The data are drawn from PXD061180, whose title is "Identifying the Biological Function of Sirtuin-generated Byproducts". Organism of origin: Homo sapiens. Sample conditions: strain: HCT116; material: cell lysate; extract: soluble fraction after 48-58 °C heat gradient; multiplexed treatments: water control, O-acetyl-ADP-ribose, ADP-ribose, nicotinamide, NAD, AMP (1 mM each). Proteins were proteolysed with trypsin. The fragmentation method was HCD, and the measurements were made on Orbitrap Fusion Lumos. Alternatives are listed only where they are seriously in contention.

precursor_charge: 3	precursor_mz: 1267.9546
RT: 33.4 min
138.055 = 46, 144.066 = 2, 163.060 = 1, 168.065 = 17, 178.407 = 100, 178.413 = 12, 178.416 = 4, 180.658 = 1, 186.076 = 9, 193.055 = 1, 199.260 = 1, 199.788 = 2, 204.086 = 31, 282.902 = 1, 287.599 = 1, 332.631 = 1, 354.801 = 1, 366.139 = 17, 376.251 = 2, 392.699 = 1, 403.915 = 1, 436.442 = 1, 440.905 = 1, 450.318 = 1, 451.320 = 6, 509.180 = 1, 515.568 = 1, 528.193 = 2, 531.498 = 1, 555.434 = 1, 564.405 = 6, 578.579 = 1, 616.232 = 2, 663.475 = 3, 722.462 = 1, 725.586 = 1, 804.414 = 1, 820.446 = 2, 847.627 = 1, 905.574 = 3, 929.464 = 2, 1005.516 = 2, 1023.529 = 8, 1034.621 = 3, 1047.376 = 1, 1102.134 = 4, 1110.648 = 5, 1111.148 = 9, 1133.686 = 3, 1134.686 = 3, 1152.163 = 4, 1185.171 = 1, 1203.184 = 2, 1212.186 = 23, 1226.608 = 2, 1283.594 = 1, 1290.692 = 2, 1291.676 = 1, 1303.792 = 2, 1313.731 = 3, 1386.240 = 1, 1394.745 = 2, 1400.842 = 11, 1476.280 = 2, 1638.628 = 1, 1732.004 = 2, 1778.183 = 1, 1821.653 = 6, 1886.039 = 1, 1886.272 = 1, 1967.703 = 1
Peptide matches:
1. (+304.21)-AN(+1581.56)TTQPGIVEGGQVLK(+304.21) - fairly confident
Calculated mass: 3800.8321 Da | Precursor mass error: +2.6 ppm | Measured neutral mass: 3800.842 Da
Peak labels: 138.055 oxonium HexNAc fragment, 144.066 oxonium HexNAc fragment, 168.065 oxonium HexNAc-2H2O, 186.076 oxonium HexNAc-H2O, 204.086 oxonium HexNAc, 366.139 oxonium HexHexNAc, 376.251 b1, 451.320 y1, 528.193 oxonium Hex2HexNAc, 564.405 y2, 663.475 y3, 820.446 b5, 905.574 y6, 1034.621 y7, 1110.648 Y0++, 1111.148 Y0++ M+1, 1133.686 y8, 1134.686 y8 M+1, 1212.186 Y1++, 1303.792 y10, 1313.731 Y2++, 1394.745 Y3++, 1400.842 y11